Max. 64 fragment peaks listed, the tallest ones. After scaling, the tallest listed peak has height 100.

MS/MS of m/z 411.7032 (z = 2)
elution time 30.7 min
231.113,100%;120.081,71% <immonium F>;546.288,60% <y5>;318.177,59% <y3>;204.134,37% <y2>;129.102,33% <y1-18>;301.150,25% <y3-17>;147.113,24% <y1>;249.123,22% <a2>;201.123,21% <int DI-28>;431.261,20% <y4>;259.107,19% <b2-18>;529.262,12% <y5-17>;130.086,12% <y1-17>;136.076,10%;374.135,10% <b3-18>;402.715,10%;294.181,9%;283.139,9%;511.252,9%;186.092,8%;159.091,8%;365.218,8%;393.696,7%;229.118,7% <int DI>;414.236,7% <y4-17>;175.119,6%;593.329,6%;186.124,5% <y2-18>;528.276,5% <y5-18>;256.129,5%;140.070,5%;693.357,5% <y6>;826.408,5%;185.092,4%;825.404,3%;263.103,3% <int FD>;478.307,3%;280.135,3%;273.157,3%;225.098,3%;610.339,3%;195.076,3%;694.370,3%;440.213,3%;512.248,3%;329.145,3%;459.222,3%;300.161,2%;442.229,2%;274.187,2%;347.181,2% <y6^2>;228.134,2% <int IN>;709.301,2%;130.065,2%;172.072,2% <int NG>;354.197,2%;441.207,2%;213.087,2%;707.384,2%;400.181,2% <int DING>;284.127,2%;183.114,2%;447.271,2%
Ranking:
1. EFDINGK | 99%
Monoisotopic mass: 821.3919 Da
Explained intensity: 63%
Cleavages seen: 6 of 6
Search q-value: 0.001
Protein: Complement C4B (Chido/Rodgers blood group) (LOC127366977, A0A8C4ES51)
Protein positions: 770-776
Stretches of unproven order: none

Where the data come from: Organism of origin: Dicentrarchus labrax. Digestion was done with trypsin. Data acquired on Orbitrap Exploris 480.